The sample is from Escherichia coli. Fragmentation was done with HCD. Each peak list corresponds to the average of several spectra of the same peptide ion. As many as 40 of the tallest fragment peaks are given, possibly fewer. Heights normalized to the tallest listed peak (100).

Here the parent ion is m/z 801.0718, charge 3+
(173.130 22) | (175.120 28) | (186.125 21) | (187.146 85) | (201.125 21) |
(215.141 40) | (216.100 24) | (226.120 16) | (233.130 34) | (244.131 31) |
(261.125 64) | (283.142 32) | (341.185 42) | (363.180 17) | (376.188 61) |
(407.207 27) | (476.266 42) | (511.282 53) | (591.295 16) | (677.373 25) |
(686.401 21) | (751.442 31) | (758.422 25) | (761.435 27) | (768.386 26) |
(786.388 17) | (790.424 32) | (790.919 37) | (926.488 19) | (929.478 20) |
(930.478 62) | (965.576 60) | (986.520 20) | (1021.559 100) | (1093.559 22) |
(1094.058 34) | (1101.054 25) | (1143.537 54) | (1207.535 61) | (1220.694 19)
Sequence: VTYGEHVFDFGKPFEKLTMR, 90%
Theoretical neutral mass: 2400.1936 Da
Organism: Escherichia coli
Peaks accounted for:
- y1 +R, 175.120
- y3 +TM, 407.207
- y8, 1021.559
- y8^2, 511.282
- y11^2 +FGK, 677.373
- y15^2, 926.488
- y18^2 +YGE, 1101.054
- b2 +VT, 201.125
- b7, 786.388
- a2, 173.130